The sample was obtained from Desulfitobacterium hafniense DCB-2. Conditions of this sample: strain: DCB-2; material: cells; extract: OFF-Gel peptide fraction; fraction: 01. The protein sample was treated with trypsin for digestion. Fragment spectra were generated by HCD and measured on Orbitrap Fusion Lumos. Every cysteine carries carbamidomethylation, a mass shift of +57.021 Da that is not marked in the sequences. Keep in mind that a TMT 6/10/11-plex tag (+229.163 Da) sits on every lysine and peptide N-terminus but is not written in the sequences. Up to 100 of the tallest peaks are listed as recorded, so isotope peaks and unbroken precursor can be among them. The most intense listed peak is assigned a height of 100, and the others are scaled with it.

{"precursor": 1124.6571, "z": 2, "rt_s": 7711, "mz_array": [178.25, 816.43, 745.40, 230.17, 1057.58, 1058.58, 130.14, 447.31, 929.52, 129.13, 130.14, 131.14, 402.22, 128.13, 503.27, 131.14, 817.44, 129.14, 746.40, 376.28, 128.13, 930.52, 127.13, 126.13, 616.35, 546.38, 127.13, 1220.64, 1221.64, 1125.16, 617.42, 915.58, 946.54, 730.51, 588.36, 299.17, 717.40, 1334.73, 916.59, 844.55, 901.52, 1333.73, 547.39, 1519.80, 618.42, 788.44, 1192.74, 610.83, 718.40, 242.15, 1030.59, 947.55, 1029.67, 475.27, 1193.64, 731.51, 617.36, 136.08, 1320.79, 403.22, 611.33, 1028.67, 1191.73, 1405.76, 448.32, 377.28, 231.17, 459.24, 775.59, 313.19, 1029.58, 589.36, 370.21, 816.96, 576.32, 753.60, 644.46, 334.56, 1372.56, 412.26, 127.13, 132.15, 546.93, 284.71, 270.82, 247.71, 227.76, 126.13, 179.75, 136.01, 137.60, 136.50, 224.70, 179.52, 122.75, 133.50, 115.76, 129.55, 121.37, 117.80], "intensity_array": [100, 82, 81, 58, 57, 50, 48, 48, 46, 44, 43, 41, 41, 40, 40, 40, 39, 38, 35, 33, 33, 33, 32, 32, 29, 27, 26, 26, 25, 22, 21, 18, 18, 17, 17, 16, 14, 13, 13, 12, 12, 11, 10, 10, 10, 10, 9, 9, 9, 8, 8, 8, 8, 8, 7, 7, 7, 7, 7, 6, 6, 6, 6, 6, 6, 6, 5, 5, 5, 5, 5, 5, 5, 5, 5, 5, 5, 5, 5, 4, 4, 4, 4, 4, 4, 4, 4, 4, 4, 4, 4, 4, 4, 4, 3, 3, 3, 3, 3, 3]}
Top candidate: GDTLEALQYLANLAVAK (99%)
Chemical formula: C96[13C]8H172N22[15N]2O30
Monoisotopic mass: 2247.2880 Da
Matched intensity: 82%
Bonds covered: 15 of 16
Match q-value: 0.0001
Protein: RNA-binding protein KhpB (khpB, B8G0L4)
Protein's organism: Desulfitobacterium hafniense
Ions assigned: 376.28: y1, 447.31: y2, 546.38: y3, 617.42: y4, 730.51: y5, 844.55: y6, 915.58: y7, 1028.67: y8, 1191.73: y9, 402.22: b2, 503.27: b3, 616.35: b4, 745.40: b5, 816.43: b6, 929.52: b7, 1057.58: b8, 1220.64: b9, 1333.73: b10, 475.27: a3, 588.36: a4, 717.40: a5, 788.44: a6, 901.52: a7, 1029.58: a8, 242.15: int LQ, 299.17: int LAN, 313.19: int ALQ, 370.21: int ANLA, 412.26: int LANL, 136.08: Y immonium, 230.17: tag ion, 126.13: reporter ion, 126.13: reporter ion, 127.13: reporter ion, 127.13: reporter ion, 127.13: reporter ion, 128.13: reporter ion, 128.13: reporter ion, 129.13: reporter ion, 129.14: reporter ion, 130.14: reporter ion, 130.14: reporter ion, 131.14: reporter ion, 131.14: reporter ion, 132.15: reporter ion 13C, 231.17: tag ion 13C, 377.28: y1 13C, 403.22: b2 13C, 448.32: y2 13C, 547.39: y3 13C, 589.36: a4 13C, 617.36: b4 13C, 618.42: y4 13C, 718.40: a5 13C, 731.51: y5 13C, 746.40: b5 13C, 817.44: b6 13C, 916.59: y7 13C, 930.52: b7 13C, 1058.58: b8 13C, 1221.64: b9 13C, 1334.73: b10 13C